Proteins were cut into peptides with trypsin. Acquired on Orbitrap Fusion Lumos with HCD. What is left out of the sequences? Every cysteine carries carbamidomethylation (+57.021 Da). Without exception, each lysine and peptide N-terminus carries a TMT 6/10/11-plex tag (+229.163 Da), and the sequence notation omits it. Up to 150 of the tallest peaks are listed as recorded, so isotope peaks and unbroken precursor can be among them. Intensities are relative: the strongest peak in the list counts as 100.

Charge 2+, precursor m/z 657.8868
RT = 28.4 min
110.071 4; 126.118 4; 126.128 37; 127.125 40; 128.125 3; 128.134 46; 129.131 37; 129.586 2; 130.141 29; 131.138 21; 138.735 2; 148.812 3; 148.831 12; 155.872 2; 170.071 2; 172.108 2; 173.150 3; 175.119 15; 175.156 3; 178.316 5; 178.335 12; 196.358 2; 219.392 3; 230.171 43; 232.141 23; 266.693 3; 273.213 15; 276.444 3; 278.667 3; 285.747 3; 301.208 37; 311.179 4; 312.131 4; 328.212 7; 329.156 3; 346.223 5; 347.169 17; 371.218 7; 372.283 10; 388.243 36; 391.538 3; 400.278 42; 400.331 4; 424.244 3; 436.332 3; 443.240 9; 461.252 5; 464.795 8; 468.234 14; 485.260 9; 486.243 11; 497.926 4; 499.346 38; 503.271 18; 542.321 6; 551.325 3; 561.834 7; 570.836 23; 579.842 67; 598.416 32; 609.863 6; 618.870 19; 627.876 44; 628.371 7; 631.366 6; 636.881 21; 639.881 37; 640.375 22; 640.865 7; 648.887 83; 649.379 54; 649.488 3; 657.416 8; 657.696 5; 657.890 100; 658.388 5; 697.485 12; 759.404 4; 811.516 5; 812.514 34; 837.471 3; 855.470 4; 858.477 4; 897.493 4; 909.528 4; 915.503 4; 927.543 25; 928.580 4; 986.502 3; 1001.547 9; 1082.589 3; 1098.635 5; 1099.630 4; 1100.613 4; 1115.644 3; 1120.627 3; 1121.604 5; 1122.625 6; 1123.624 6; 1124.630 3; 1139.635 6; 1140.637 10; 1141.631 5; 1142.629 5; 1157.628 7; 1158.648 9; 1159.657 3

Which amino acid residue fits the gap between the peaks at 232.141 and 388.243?
The observed gap, 156.102, agrees with the residue mass of arginine (R), 156.101.

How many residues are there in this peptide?
10 amino acid residues.

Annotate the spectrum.
175.119 y1, 232.141 y2, 388.243 y3, 503.271 y4, 915.503 y8, 301.208 b1, 400.278 b2, 499.346 b3, 598.416 b4, 697.485 b5, 812.514 b6, 927.543 b7, 542.321 b8(2+), 570.836 b9(2+), 371.218 y3-NH3, 485.260 y4-H2O, 486.243 y4-NH3, 897.493 y8-H2O, 909.528 b7-H2O, 561.834 b9-H2O(2+), 273.213 a1, 372.283 a2, 648.887 precursor-H2O(2+), 649.379 precursor-NH3(2+), 657.890 precursor(2+), 329.156 int DRG, 230.171 tag ion, 126.118 reporter ion, 126.128 reporter ion, 127.125 reporter ion, 128.125 reporter ion, 128.134 reporter ion, 129.131 reporter ion, 130.141 reporter ion, 131.138 reporter ion, 658.388 precursor(2+)+i

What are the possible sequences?
AVVVVDDRGR (99%)

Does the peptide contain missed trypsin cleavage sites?
The count is 1, after R8.